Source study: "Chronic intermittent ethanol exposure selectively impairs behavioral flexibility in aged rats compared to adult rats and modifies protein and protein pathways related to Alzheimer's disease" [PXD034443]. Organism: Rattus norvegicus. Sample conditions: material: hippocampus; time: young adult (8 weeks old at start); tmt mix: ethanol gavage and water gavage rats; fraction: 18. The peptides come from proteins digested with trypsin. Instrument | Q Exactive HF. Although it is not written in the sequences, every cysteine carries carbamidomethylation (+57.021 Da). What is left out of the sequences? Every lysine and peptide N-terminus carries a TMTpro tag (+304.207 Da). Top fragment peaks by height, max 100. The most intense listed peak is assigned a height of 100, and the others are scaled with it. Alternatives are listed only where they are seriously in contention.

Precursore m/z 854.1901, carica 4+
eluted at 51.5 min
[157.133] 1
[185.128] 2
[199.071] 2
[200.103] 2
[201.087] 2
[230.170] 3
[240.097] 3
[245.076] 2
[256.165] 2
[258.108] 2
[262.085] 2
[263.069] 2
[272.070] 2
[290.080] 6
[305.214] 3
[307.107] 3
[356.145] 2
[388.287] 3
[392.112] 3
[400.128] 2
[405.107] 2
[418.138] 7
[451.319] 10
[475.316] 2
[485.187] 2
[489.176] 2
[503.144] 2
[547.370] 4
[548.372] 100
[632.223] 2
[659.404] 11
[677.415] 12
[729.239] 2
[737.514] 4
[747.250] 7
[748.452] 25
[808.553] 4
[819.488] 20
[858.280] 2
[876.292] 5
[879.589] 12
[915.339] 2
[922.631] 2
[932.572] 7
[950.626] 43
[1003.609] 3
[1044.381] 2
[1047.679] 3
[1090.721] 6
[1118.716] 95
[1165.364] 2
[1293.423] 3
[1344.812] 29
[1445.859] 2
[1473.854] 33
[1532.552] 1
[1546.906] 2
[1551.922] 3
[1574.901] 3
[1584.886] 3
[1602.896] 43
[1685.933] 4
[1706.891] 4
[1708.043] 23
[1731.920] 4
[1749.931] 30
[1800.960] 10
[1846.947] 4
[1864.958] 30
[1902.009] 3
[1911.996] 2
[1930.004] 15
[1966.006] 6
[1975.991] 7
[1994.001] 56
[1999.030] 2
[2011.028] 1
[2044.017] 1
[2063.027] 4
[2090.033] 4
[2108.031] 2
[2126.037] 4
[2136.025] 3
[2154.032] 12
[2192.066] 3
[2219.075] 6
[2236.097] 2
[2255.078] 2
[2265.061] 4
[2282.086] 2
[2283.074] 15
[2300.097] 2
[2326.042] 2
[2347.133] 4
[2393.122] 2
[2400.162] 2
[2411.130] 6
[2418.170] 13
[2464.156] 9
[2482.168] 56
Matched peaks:
548.37: y2
1118.72: b6
1994.00: b13
2482.17: b17
1602.90: b10
950.63: b4
1473.85: b9
1864.96: b12
1749.93: b11
1344.81: b8
748.45: y4
819.49: y5
2283.07: b15
1930.00: b13-CH4SO
2418.17: b17-CH4SO
879.59: b3
677.42: y3
2154.03: b14
659.40: y3-H2O
451.32: y1
1800.96: b12-CH4SO
932.57: y6
418.14: int(CEQ)
1975.99: b13-H2O
747.25: int(PEEEM(+15.99)D)
290.08: int(EC)
2219.08: b15-CH4SO
2411.13: b16
1090.72: a6
1966.01: a13
1685.93: b11-CH4SO
737.51: b1
2126.04: a14
2090.03: b14-CH4SO
2347.13: b16-CH4SO
1731.92: b11-H2O
1846.95: b12-H2O
2265.06: b15-H2O
808.55: b2
305.21: intact tag
2136.03: b14-H2O
392.11: int(EM(+15.99)D)
1574.90: a10
1047.68: b5
1003.61: y7
240.10: int(EQ-H2O)
1584.89: b10-H2O
1445.86: a9
185.13: int(AL)
245.08: int(DE)
263.07: int(M(+15.99)D)
2393.12: b16-H2O
922.63: a4
200.10: int(QA)
632.22: int(PEEEM(+15.99))
485.19: int(PEEE)
400.13: int(CEQ-H2O)
356.15: int(PEE)
489.18: int(CEQA)
256.17: int(ALA)
201.09: int(AE)
258.11: int(EQ)
272.07: int(EC-H2O)
262.09: int(EC-CO)
2255.08: a15
405.11: int(DEC)
157.13: int(AL-CO)
Peptide candidates:
  KAAAPAPEEEM(+15.99)DECEQALAAEPK [very strong, 99%]
Chemical formula: C127[13C]21H240N30[15N]6O50S2; Theoretical neutral mass: 3412.7312 Da; Precursor mass error: +0.0 ppm; Share of listed intensity explained: 89%